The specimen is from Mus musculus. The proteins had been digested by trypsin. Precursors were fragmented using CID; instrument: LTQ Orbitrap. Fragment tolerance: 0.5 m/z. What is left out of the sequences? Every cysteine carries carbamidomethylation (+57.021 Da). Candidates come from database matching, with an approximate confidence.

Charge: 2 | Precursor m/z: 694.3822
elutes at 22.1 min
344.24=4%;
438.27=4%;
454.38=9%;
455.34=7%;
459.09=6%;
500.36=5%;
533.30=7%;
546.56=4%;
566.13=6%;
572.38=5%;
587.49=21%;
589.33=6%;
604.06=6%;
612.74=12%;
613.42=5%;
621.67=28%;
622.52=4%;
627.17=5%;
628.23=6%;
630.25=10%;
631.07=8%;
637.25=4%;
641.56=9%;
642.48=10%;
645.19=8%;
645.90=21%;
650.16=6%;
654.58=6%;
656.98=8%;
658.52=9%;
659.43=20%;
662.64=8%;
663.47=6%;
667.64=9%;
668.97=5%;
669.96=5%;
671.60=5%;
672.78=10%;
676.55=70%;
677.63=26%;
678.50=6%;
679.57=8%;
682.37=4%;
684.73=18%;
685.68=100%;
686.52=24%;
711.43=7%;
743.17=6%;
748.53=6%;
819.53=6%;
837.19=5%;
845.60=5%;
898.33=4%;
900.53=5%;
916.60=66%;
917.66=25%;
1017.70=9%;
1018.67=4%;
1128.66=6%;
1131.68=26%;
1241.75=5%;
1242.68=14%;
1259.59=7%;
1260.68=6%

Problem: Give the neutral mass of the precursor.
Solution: Computed: 1386.750 Da. Method: (m/z − 1.00728) × 2.

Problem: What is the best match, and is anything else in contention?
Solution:
1. KQNTPAASTTQLK: 99%

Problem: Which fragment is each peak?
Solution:
y7: 748.53
y8: 819.53
y9: 916.60
y9^2+: 459.09
y10: 1017.70
y11: 1131.68
b7: 711.43
b11: 1128.66
y5-H2O: 572.38
y6-H2O: 659.43
y12-NH3: 1242.68
b4-H2O: 454.38
b12^2+ or y12-H2O^2+: 621.67
prec-H2O^2+: 685.68
y9 iso1: 917.66
y10 iso1: 1018.67

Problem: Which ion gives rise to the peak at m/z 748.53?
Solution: m/z: 748.53 | Ion: y7 | Description: the last 7 residues (ASTTQLK), charge 1+

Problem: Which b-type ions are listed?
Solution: b7 and b11.

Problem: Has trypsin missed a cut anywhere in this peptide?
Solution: It contains 1, located after K1.

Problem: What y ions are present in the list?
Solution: y7, y8, y9, y10 and y11.